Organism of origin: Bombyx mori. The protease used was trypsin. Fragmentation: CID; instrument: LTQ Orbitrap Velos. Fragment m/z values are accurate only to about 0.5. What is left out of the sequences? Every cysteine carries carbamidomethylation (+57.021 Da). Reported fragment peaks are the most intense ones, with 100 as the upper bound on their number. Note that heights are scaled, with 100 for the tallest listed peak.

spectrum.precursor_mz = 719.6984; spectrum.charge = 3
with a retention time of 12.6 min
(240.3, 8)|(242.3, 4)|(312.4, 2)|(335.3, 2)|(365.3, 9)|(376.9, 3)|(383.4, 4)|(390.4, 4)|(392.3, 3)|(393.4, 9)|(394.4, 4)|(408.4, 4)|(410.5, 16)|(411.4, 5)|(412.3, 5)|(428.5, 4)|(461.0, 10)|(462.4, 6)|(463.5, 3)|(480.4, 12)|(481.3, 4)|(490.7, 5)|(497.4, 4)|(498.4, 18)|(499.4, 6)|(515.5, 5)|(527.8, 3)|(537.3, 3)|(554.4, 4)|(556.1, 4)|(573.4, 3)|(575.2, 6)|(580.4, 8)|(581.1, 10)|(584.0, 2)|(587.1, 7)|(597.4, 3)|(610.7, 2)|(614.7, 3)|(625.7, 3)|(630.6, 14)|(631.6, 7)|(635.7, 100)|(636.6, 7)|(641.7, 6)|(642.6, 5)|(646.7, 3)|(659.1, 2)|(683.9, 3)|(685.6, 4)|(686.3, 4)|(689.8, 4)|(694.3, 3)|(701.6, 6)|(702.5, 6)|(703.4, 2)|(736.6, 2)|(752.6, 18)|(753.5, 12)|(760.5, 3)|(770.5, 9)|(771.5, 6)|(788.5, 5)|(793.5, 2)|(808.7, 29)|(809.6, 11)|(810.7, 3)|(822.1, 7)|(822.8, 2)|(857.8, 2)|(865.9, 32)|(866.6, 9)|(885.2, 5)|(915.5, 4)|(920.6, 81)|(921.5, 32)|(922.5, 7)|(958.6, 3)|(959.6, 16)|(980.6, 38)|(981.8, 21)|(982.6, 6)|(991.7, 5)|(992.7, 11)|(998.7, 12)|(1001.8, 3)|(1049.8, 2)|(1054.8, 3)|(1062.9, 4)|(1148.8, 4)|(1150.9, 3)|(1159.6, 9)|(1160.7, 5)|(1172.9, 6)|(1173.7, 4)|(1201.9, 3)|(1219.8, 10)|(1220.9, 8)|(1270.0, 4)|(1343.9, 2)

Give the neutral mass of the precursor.
The expression (m/z − 1.00728) × 3 evaluates to 2156.073 Da.

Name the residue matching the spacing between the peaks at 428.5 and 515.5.
They sit 87.0 apart, and that matches serine (S) (residue mass 87.0).

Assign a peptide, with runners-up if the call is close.
QLSVSGSEPLPAAPAPQHYAH (confidence 0.99)

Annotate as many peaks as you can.
242.3 is b2; 390.4 is y3; 410.5 is b4-H2O; 428.5 is b4; 461.0 is y8^2; 497.4 is b5-H2O; 498.4 is b5-NH3; 499.4 is b5-NH3 13C; 515.5 is b5; 554.4 is b6-H2O; 685.6 is y13^2; 770.5 is b8-H2O; 788.5 is b8; 822.1 is y16^2; 865.9 is y17^2; 920.6 is y8; 921.5 is y8 13C; 958.6 is y19^2; 980.6 is b10-H2O; 981.8 is b10-H2O 13C; 991.7 is y9; 992.7 is b20-H2O^2; 998.7 is b10; 1159.6 is y11; 1160.7 is y11 13C; 1219.8 is b13-H2O; 1220.9 is b13-H2O 13C